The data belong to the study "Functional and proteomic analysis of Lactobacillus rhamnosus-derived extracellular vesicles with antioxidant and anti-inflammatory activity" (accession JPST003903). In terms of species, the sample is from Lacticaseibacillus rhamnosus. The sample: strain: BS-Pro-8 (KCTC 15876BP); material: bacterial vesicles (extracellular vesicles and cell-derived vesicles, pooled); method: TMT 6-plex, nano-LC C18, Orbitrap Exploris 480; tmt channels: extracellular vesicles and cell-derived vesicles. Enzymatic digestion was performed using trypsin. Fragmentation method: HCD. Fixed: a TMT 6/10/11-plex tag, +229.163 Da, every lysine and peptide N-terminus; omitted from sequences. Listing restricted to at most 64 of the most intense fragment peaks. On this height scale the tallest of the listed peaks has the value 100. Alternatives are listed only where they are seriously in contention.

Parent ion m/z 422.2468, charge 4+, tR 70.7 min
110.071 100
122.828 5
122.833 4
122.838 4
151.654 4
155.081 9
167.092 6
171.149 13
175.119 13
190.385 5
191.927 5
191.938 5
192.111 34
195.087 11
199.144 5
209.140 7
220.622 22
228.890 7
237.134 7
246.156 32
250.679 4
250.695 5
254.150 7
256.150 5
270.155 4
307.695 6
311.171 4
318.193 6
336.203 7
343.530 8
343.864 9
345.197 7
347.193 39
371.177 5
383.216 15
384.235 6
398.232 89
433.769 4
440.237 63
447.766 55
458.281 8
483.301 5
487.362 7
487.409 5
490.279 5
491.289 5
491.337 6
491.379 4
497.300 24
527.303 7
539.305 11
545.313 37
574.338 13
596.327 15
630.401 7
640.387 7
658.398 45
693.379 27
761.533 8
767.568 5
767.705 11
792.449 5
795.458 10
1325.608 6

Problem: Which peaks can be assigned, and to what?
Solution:
| m/z | ion |
|---|---|
| 110.071 | imm(H) |
| 155.081 | int. PG |
| 167.092 | int. GH-CO |
| 171.149 | int. VV-CO |
| 175.119 | y1 |
| 192.111 | y3^2 |
| 195.087 | int. GH |
| 199.144 | int. VV |
| 209.140 | int. HV-CO |
| 220.622 | y4^2 |
| 237.134 | int. HV |
| 246.156 | y2 |
| 254.150 | int. VPG |
| 270.155 | y5^2 |
| 311.171 | int. PGVG |
| 336.203 | int. HVV |
| 343.530 | y10^3 |
| 343.864 | y10^3 iso1 |
| 345.197 | b1 |
| 347.193 | y7^2 |
| 383.216 | y3 |
| 398.232 | b5^2 |
| 440.237 | y4 |
| 447.766 | b6^2 |
| 458.281 | b2 |
| 497.300 | b7^2 |
| 527.303 | b3-H2O |
| 539.305 | y5 |
| 545.313 | b3 |
| 574.338 | b9^2 |
| 596.327 | y6 |
| 630.401 | a4 |
| 640.387 | b4-H2O |
| 658.398 | b4 |
| 693.379 | y7 |
| 792.449 | y8 |
| 795.458 | b5 |

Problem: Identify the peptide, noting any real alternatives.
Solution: DISIHVVPGVGHAR 99%

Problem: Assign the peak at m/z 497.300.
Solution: m/z 497.300, ion b7^2, the first 7 residues (DISIHVV), charge 2+.

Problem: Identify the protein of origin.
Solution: Alpha/beta hydrolase (CYJ91_14055, A0AAP8IXE6), residues 224 to 237; the same sequence is also encoded elsewhere (other genes: 3).

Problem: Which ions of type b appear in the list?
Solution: b1, b2, b3, b4, b5, b6, b7 and b9.